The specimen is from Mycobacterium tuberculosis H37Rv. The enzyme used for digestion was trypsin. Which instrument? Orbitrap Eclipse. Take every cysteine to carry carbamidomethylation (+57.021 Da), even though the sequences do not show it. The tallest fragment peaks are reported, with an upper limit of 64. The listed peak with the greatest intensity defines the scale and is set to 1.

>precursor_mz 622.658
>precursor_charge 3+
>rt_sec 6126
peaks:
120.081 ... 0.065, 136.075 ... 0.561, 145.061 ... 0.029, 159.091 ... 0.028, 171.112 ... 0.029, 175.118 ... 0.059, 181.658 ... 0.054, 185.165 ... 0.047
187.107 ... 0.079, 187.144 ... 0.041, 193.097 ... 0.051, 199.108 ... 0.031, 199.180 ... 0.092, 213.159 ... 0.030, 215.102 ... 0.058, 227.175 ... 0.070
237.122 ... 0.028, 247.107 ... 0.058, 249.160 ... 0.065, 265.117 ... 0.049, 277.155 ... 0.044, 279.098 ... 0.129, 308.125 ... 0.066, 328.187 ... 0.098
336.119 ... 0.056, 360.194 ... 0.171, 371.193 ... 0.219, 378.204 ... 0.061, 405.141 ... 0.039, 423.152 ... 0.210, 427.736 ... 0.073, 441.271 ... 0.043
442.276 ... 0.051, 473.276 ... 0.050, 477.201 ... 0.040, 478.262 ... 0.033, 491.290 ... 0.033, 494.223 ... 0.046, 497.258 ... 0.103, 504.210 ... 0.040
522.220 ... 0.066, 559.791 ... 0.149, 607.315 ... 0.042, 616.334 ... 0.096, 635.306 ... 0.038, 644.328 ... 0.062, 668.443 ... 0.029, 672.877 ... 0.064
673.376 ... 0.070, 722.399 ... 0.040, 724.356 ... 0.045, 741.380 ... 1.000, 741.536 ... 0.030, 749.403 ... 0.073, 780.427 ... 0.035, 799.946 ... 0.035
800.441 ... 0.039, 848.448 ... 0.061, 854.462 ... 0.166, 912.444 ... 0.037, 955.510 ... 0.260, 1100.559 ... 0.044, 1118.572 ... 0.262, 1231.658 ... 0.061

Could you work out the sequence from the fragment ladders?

The precursor ion (m/z 622.658, charge 3+) has a neutral mass of 1864.952 Da.

Start at 19.018 (water plus a proton) and follow the y series from the C-terminus:
y1 175.118: +156.100 = R
y 497.258: +322.140 = a stretch that the mass alone does not identify
y 644.328: +147.070 = F
y 741.380: +97.052 = P
y 854.462: +113.082 = L/I
y 955.510: +101.048 = T
y 1118.572: +163.062 = Y
y 1231.658: +113.086 = L/I
End of the y ladder to MH+: 634.30 = a stretch that the mass alone does not identify

b-ion ladder, read starting at the N-terminus, from a single proton (1.007):
b2 145.061: +144.054 = a gap, perhaps G + S
b3 308.125: +163.064 = Y
b4 423.152: +115.027 = D
b5 522.220: +99.068 = V
b6 635.306: +113.086 = L/I

The steps fix <gap 144.054>YDVLLYTLPF<gap 322.140>R, where a mass stands for residues that they leave open. L is written for L/I.

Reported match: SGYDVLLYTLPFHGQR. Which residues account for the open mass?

144.054 = SG (calculated 144.053)
322.140 = HGQ (calculated 322.139)
Whole peptide: calculated 1864.947 Da, measured 1864.952.

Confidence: 0.99
Assignments: imm F at 120.08, imm Y at 136.08, b2 at 145.06, y1 at 175.12, int VL-CO at 185.17, int DV-CO at 187.11, int LL-CO at 199.18, int VL at 213.16, int DV at 215.10, int LL at 227.18, int YT-CO at 237.12, int YT-H2O at 247.11, int LY-CO at 249.16, int YT at 265.12, int LY at 277.16, int YD at 279.10, b3 at 308.13, int DVL at 328.19, int GYD at 336.12, int LYT-H2O at 360.19, y6^2 at 371.19, int LYT at 378.20, b4-H2O at 405.14, b4 at 423.15, y7^2 at 427.74, int DVLL at 441.27, y8^2 at 478.26, int LLYT at 491.29, a5 at 494.22, y4 at 497.26, b5-H2O at 504.21, b5 at 522.22, y9^2 at 559.79, y10^2 at 616.33, b6 at 635.31, y5 at 644.33, y11^2 at 672.88, y11^2 isotope at 673.38, y6-NH3 at 724.36, y6 at 741.38, y7 at 854.46, y8 at 955.51, y9-H2O at 1100.56, y9 at 1118.57, y10 at 1231.66